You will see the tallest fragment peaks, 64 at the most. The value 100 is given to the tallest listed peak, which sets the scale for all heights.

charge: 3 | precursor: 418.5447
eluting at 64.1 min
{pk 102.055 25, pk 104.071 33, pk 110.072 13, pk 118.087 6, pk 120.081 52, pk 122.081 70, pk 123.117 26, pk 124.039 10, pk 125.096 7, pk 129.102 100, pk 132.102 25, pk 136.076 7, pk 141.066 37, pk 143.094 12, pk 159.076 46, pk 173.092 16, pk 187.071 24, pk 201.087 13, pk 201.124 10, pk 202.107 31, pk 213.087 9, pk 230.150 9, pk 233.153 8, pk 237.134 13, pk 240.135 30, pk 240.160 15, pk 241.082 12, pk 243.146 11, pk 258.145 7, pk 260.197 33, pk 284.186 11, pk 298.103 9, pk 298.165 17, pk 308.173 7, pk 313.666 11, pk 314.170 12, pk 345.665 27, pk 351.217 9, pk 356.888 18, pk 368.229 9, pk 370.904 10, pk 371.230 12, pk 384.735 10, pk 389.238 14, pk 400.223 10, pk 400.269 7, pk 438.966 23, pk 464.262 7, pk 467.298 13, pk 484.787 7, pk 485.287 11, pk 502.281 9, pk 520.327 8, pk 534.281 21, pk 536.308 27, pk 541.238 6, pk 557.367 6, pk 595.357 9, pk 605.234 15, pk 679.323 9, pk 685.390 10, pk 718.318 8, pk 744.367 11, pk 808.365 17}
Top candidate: GEM(ox)RDLFEKL
ID confidence: 99%
Alternatives: nothing close
PTMs: oxidation on M3
Chemical formula: C54H88N14O18S
Precursor error: +0.1 ppm
Intensity explained: 28%
Protein match: MAX gene-associated protein (MGA, Q8IWI9)
Position in protein: 2437-2446
Neutral mass: 1252.612 Da
Residues whose order the peaks leave open: G1-E2, M3-D5
Peak identities: 102.055: imm. E | 120.081: imm. F | 132.102: y1 | 159.076: a2 | 187.071: b2 | 260.197: y2 | 371.230: y3-H2O | 389.238: y3 | 502.281: y8-CH4SO++ | 534.281: y8++ | 536.308: y4 | 541.238: b5-CH4SO | 605.234: b5 | 718.318: b6

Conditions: The sample material stems from Homo sapiens. Recorded for this sample: strain: HMy2.C1R transfected with HLA-B*40:02; material: B lymphoblastoid cells; extract: HLA class I-bound peptides (W6/32 immunoaffinity, acid elution). Take into account that no protease digestion was applied to these peptides. Which instrument and fragmentation? Q Exactive and HCD.